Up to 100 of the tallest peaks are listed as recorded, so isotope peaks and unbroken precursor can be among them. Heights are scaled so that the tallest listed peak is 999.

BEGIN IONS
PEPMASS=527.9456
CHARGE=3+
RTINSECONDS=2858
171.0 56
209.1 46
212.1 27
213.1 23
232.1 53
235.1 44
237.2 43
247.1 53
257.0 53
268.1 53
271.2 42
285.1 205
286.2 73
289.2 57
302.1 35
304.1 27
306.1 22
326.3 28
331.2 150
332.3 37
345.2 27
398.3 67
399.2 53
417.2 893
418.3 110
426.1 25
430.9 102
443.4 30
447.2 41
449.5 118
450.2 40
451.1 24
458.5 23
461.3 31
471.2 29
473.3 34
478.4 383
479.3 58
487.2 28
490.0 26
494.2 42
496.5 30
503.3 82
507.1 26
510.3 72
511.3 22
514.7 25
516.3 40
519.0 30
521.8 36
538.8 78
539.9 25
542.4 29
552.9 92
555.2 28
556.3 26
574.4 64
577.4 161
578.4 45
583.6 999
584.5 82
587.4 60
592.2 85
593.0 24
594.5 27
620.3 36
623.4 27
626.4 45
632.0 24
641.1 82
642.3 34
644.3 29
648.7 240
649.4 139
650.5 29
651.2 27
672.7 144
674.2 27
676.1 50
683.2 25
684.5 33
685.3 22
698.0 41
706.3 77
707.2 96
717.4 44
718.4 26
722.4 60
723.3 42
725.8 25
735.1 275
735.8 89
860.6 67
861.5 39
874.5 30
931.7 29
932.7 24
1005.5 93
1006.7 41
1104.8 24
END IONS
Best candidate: IGMDPHAPSVVFVGR (confident, 99%)
Chemical formula: C71H112N20O19S
Theoretical neutral mass: 1580.8133 Da
Explained intensity: 55%
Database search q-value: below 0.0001
Neutral mass: 1580.815 Da
Fragment matches:
- b(2), 171.0
- y(2), 232.1
- b(3)-NH3, 285.1
- b(3), 302.1
- y(3), 331.2
- b(4), 417.2
- b(4)+i, 418.3
- y(8)²⁺, 430.9
- y(4)-NH3, 461.3
- y(4), 478.4
- y(4)+i, 479.3
- b(10)²⁺, 503.3
- b(11)²⁺, 552.9
- y(5), 577.4
- y(5)+i, 578.4
- y(11)²⁺, 583.6
- b(12)²⁺, 626.4
- y(12)²⁺, 641.1
- b(6), 651.2
- b(7), 722.4
- y(14)²⁺, 735.1
- y(8), 860.6
- y(8)+i, 861.5
- b(10), 1005.5
- b(10)+i, 1006.7

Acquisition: Origin (species): Cutibacterium granulosum DSM 20700. The digesting enzyme was trypsin. Fragmentation was carried out by CID, with Orbitrap Fusion Lumos as the instrument. Expect fragment mass errors of up to 0.5 m/z.